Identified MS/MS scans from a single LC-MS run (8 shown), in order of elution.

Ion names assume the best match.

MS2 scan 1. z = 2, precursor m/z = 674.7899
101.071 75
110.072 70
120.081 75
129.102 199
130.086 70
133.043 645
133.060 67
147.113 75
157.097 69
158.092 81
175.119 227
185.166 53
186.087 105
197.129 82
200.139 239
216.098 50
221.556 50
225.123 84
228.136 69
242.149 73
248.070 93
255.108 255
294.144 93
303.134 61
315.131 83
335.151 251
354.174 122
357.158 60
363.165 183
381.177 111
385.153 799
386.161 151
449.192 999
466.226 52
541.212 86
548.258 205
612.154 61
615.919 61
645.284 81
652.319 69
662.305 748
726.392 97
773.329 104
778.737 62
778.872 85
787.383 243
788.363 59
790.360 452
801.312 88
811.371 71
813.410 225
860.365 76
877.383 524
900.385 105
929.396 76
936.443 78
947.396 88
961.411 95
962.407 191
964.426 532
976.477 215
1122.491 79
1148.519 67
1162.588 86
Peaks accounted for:
y3	449.19
b3	385.15
y5	662.31
Imm-C(cam)	133.04
y8	964.43
y7	877.38
y6	790.36
y2	335.15
y1	175.12
y4	548.26
b8	900.39
y6-NH3	773.33
internal-C(cam)S	248.07
y8-NH3	947.40
b7	801.31
b5-H2O	541.21
b2	225.12
a2	197.13
y5-NH3	645.28
y1-NH3	158.09
y7-NH3	860.37
Imm-Q	101.07
a3	357.16
internal-SQ	216.10
Putative peptide: (pyro)-QLC(cam)SSQNVNC(cam)R (0.99)
Formula: C51H85N19O20S2
Calculated monoisotopic mass: 1347.5660 Da
Taxon: Homo sapiens

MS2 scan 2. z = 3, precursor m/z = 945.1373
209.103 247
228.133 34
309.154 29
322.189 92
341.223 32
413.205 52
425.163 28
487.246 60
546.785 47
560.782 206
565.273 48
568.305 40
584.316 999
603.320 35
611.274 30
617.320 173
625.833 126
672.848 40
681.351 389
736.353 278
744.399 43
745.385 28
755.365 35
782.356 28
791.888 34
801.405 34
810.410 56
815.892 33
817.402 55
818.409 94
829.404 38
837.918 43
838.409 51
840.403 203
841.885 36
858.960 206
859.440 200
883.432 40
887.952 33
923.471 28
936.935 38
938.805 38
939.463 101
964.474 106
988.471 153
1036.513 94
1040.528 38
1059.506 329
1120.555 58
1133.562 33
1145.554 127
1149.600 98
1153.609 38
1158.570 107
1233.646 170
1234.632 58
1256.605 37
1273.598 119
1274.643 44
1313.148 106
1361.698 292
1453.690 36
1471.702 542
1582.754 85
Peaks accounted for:
y13	1471.70
b12++	681.35
y9	1059.51
b12	1361.70
y13++	736.35
b2	209.10
b10++	560.78
y7	859.44
b11++	617.32
b11	1233.65
y8	988.47
y11	1273.60
y10	1158.57
b3	322.19
y14-NH3	1582.75
b9++	487.25
b10	1120.56
internal-PTDV	413.21
b5	565.27
y6	744.40
b15++	837.92
b12-NH3++	672.85
b15-NH3++	829.40
precursor-H2O+++	938.81
y13-H2O	1453.69
b7	801.41
Putative peptide: AHIQDVHTAFLQPTDVAEDNVNELR as its M+1 isotope (0.90)
Formula: C122H190N36O42
Calculated monoisotopic mass: 2831.3838 Da
Taxon: Homo sapiens

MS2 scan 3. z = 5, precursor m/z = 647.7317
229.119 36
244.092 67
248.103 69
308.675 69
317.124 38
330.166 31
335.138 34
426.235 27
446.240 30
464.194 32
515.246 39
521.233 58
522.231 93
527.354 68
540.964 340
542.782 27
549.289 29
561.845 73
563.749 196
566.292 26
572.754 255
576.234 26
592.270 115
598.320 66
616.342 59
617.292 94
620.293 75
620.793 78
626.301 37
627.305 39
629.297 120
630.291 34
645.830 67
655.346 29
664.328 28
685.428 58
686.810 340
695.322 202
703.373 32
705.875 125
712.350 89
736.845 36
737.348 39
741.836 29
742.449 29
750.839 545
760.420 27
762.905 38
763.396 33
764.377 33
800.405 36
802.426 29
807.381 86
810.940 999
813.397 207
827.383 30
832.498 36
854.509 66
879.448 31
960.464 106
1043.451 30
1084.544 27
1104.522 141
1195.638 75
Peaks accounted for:
y15++	810.94
b13++	750.84
y15+++	540.96
b12++	686.81
b10++	572.75
b10-H2O++	563.75
y13++	705.88
b11++	629.30
b9++	522.23
b14++	807.38
b11-H2O++ iso1	620.79
b11-H2O++	620.29
y11	1195.64
y5	527.35
internal-DQ	244.09
y11++	598.32
y7	685.43
b5	627.31
internal-LD	229.12
y8	832.50
internal-TLD	330.17
b9	1043.45
b7	827.38
b13-H2O++	741.84
y12++	655.35
y15-NH3++	802.43
internal-PLTN	426.24
Putative peptide: GERHFAESETLDQLPLTNPEHFGTPVIAK as its M+1 isotope (0.90)
Formula: C144H221N39O46
Calculated monoisotopic mass: 3232.6153 Da
Taxon: Homo sapiens

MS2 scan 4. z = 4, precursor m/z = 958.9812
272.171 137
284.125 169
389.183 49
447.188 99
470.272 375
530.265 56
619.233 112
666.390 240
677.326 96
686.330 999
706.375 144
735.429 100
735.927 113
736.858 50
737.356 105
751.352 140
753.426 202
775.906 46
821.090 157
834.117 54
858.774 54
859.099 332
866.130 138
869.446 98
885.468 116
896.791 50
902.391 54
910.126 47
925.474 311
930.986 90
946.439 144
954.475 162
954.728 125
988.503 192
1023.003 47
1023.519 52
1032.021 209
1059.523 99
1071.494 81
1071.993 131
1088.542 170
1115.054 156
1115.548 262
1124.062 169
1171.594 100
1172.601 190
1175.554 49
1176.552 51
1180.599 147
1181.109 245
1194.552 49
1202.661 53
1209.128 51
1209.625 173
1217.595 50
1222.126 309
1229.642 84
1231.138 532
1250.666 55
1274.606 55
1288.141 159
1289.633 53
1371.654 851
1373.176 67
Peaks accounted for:
y13++	686.33
y13	1371.65
b24++	1231.14
y4	470.27
y9	925.47
b24-H2O++	1222.13
b22-NH3++	1115.55
b23++ iso1	1181.11
y6	666.39
b20++	1032.02
y7	753.43
b19++	988.50
b11	1172.60
y10	1088.54
internal-PGE	284.13
b22++	1124.06
precursor-NH3++++	954.48
b24+++	821.09
b22-H2O++	1115.05
b23++	1180.60
b9	946.44
y2	272.17
precursor-NH3++++ iso1	954.73
internal-PGEYGD	619.23
y14++ iso1	737.36
b23-H2O++	1171.59
internal-PGEY	447.19
b10	1059.52
y13-H2O++	677.33
b18++	930.99
b12	1229.64
b10++	530.27
y12	1274.61
b20-NH3++	1023.52
y14++	736.86
y11	1217.60
internal-MVTG	389.18
b20-H2O++	1023.00
Putative peptide: RSQEMVTGGILGPGNHLLDSPSLTPGEYGDSPVPTPR as its M+1 isotope (0.90)
Formula: C165H263N47O56S
Calculated monoisotopic mass: 3830.8898 Da
Taxon: Homo sapiens

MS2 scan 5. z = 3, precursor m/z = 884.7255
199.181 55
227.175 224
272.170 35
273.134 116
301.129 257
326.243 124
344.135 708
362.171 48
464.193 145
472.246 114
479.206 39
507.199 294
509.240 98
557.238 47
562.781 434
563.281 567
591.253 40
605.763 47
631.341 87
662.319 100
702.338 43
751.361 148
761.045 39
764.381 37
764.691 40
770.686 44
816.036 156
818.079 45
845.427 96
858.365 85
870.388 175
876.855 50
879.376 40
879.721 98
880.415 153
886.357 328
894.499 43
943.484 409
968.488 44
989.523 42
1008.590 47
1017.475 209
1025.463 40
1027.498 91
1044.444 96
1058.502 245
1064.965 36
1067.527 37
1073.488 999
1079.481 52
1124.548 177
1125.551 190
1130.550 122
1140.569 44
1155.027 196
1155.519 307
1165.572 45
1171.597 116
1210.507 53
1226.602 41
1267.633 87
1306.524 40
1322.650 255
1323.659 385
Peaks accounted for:
y18++	1073.49
b2	344.14
y19++ iso1	1155.52
b3	507.20
y8	1017.48
y19++	1155.03
y20+++	816.04
y7	880.42
y9	1130.55
y8++	509.24
internal-PC(cam)AID	557.24
y11++	702.34
a3	479.21
y18-NH3++	1064.97
Putative peptide: (carb)-YHYPC(cam)AIDADC(cam)LLHEENFSVR (0.90)
Formula: C115H166N32O37S2
Calculated monoisotopic mass: 2651.1533 Da
Taxon: Homo sapiens

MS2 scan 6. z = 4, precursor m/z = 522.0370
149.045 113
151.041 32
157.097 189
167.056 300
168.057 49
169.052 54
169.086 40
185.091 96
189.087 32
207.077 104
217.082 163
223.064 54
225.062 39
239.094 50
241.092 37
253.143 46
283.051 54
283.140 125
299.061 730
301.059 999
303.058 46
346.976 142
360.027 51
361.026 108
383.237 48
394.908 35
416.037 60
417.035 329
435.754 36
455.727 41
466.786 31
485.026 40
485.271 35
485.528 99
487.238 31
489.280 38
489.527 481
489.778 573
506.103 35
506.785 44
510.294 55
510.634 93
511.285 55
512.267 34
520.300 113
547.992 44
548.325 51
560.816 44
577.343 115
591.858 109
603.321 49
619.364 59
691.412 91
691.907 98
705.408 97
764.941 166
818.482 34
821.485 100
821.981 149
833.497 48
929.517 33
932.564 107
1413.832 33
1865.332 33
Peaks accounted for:
y17++++ iso1	489.78
y17++++	489.53
y13++	764.94
y14++ iso1	821.98
y4	520.30
y10++	591.86
y8	932.56
y14++	821.49
y12++	691.41
y5	619.36
y13+++	510.29
y14+++ iso1	548.33
y7	833.50
y3	383.24
y14+++	547.99
y10+++	394.91
y16++	929.52
y8++	466.79
Putative peptide: (carb)-SPSELFAQHIVTIVHHVK (0.90)
Formula: C95H149N27O26
Calculated monoisotopic mass: 2084.1167 Da
Taxon: Homo sapiens

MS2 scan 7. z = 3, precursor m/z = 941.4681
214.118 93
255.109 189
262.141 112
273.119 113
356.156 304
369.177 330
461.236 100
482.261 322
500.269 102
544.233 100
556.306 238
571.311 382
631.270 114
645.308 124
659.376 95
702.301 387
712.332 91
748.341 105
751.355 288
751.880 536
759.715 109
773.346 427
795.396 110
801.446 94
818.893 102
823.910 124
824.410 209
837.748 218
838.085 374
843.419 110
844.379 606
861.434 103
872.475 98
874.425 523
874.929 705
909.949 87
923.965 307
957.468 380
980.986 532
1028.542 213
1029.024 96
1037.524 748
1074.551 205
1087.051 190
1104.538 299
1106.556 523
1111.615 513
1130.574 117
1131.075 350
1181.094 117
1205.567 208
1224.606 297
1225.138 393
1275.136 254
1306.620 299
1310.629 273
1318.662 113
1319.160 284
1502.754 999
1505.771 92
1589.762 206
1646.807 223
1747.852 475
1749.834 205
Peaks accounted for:
y14	1502.75
y20++	1037.52
y17++ iso1	874.93
y8	844.38
y14++	751.88
y19++	980.99
y17++	874.43
y17	1747.85
y7	773.35
y6	702.30
y9	957.47
y22++ iso1	1131.08
y18++	923.97
b4-H2O	356.16
y10	1104.54
y12	1306.62
y24++	1224.61
y26++ iso1	1319.16
y25++	1275.14
y16	1646.81
y16++ iso1	824.41
y11	1205.57
y15	1589.76
b11	1074.55
y21++	1087.05
b3-H2O	255.11
y16++	823.91
y12-NH3++	645.31
y23++	1181.09
y22++	1130.57
b7-H2O	631.27
y26++	1318.66
b3	273.12
y2	262.14
y15++	795.40
b9-H2O	843.42
b8	748.34
b9	861.43
b6-H2O	544.23
y20-NH3++	1029.02
internal-PVTTFL	659.38
internal-NV	214.12
Putative peptide: NASTSTSVINVTGSPVTTFLAASTHDDK as its M+1 isotope (0.90)
Formula: C119H193N33O46
Calculated monoisotopic mass: 2820.3777 Da
Taxon: Homo sapiens

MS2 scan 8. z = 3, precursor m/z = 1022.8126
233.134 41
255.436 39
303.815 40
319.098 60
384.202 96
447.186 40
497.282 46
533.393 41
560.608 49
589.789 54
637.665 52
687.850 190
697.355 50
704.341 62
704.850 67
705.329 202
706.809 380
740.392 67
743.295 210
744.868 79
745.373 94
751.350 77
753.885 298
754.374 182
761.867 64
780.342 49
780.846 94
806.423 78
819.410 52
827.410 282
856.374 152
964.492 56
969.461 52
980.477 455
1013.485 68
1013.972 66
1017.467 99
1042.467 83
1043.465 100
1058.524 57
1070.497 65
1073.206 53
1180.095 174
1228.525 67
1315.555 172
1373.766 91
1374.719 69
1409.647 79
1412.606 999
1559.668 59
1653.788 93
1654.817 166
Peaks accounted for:
y11	1412.61
b8	980.48
y11++	706.81
b13++	753.89
b14++	827.41
y5	743.30
b12-H2O++	687.85
y10	1315.56
y6	856.37
y17++	1043.47
b3	384.20
y12++ iso1	780.85
b13-NH3++	745.37
b14	1653.79
y7	1042.47
b13-H2O++	744.87
b12-H2O	1374.72
y9	1228.53
y12	1559.67
b10++	589.79
y12++	780.34
b4	497.28
Putative peptide: VFHLSC(cam)HVPTLTNFPSGEWIC(cam)TFC(cam)R as its M+1 isotope (0.90)
Formula: C138H201N37O37S3
Calculated monoisotopic mass: 3064.4146 Da
Taxon: Homo sapiens

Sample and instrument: The sample was taken from Homo sapiens. Recorded for this sample: strain: U2OS; treatment: hydroxyurea; time: 2 h; extract: His10-SUMO-2 conjugate purification (denaturing). The proteins had been digested by trypsin. Fragmentation technique: HCD.